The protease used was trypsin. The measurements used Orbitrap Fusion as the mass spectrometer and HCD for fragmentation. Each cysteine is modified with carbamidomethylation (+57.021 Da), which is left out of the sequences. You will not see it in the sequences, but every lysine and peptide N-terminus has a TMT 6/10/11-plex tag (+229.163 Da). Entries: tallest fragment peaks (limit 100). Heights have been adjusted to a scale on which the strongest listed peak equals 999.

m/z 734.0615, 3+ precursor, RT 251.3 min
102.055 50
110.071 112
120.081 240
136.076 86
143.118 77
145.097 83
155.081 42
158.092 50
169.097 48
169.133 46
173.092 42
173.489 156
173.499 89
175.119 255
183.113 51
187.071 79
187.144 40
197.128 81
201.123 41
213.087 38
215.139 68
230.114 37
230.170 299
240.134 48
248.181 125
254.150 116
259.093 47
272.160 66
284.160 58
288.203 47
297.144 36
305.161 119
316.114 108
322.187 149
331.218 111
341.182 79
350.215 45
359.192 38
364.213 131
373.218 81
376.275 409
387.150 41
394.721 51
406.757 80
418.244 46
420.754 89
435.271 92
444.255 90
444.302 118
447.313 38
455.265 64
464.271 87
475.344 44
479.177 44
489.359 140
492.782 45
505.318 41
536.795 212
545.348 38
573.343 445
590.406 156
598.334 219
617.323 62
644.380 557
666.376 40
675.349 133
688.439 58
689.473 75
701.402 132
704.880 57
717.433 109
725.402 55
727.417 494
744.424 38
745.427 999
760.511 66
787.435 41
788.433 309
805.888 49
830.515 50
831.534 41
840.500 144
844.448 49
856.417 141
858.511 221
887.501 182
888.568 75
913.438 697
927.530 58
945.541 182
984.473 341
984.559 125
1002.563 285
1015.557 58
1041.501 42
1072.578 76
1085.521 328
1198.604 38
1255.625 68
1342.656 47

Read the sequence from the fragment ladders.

The neutral mass is 2199.163 Da for the 3+ precursor at m/z 734.0615.

Reading the y ions from the C-terminus, with water plus a proton (19.018) as the start:
y1 175.119: +156.101 = R
y2 322.187: +147.068 = F
y3 435.271: +113.084 = L/I
y4 598.334: +163.063 = Y
y6 856.417: +258.083 = tentatively E + E
y7 913.438: +57.021 = G
y8 984.473: +71.035 = A
y9 1085.521: +101.048 = T
y10 1198.604: +113.083 = L/I
y11 1255.625: +57.021 = G
y12 1342.656: +87.031 = S
Final y -> MH+: 857.51 = residues not identified by this step

b ions in order from the N-terminus, measured from a proton (1.007):
b1 331.218: +330.211 = T with the terminal +229.16
b2 444.302: +113.084 = L/I
b3 573.343: +129.041 = E
b4 644.380: +71.037 = A
b5 745.427: +101.047 = T
b6 858.511: +113.084 = L/I
b7 945.541: +87.030 = S
b8 1002.563: +57.022 = G

Together the steps give TLEATLSGLTAG<258.083>YLFR, with each open stretch written as its mass. L stands for leucine or isoleucine, which have the same mass.

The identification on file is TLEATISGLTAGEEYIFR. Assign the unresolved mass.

EE accounts for the 258.083 gap (calc. 258.085).
The whole peptide comes to 2199.163 Da, against 2199.163 measured.

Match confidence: almost certain
What each peak is:
175.119,y1
322.187,y2
435.271,y3
598.334,y4
856.417,y6
913.438,y7
984.473,y8
1085.521,y9
1198.604,y10
1255.625,y11
1342.656,y12
331.218,b1
444.302,b2
573.343,b3
644.380,b4
745.427,b5
858.511,b6
945.541,b7
1002.563,b8
158.092,y1-NH3
305.161,y2-NH3
418.244,y3-NH3
727.417,b5-H2O
840.500,b6-H2O
927.530,b7-H2O
984.559,b8-H2O
545.348,a3
717.433,a5
830.515,a6
145.097,int AT-CO
155.081,int AT-H2O
173.092,int AT
183.113,int IS-H2O
187.071,int GE
187.144,int TI-CO
197.128,int TI-H2O
201.123,int IS
215.139,int TI
230.114,int TAG
254.150,int GLT-H2O
259.093,int EE
272.160,int GLT
316.114,int GEE
359.192,int TISG
387.150,int AGEE
479.177,int GEEY
102.055,Imm-E
120.081,Imm-F
136.076,Imm-Y
230.170,tag ion